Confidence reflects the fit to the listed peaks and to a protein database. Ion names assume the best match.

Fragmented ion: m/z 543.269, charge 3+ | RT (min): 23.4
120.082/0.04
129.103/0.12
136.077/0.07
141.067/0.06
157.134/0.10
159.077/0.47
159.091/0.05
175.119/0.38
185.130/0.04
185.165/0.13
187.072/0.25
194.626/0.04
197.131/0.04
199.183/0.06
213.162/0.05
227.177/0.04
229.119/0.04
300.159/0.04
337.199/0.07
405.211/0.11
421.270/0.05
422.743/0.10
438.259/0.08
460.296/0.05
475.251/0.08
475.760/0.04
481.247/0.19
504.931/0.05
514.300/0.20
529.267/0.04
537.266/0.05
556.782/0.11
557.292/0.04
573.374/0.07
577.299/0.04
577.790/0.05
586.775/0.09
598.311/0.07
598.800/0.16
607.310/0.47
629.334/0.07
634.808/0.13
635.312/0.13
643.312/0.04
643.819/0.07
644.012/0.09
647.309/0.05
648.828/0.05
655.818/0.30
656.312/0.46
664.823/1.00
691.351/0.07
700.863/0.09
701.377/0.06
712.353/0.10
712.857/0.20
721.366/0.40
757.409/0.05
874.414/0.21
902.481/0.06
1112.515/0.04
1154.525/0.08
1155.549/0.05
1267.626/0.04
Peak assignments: 175.119 is y1; 194.626 is y3^2; 337.199 is y5^2; 475.251 is y7^2; 556.782 is y8^2; 607.310 is y9^2; 664.823 is y10^2; 721.366 is y11^2; 481.247 is y11^3; 187.072 is b2; 300.159 is b3; 598.311 is y9-18^2; 598.800 is y9-17^2; 655.818 is y10-18^2; 656.312 is y10-17^2; 712.353 is y11-18^2; 712.857 is y11-17^2; 159.077 is a2; 537.266 is p-18^3; 157.134 is int(AI-28); 185.130 is int(AI); 229.119 is int(ID); 120.082 is imm F; 136.077 is imm Y
Hits:
  DAIDTYFEREGRR (prob. 99%)
Modified residues: none; Elemental formula: C69H106N22O24; Calculated monoisotopic mass: 1626.7750 Da; Explained intensity: 64%; Backbone bonds with an ion: 8 of 12; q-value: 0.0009; Protein: GTPase Der (der, A0A1M6HI65); Residues: 213-225; Order not fixed by the main ion series: D1-A2, F7-E8, R9-E10, G11-R12

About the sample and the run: Sample organism: Desulfofundulus sp. TPOSR. Conditions of this sample: strain: TPOSR (DSM 110707); genome: GCF_011393055.1; material: cells; treatment: lactate (20 mM) as electron donor; time: mid-exponential phase. Digestion protease: trypsin. Instrument: Orbitrap Exploris 480; fragmentation: HCD.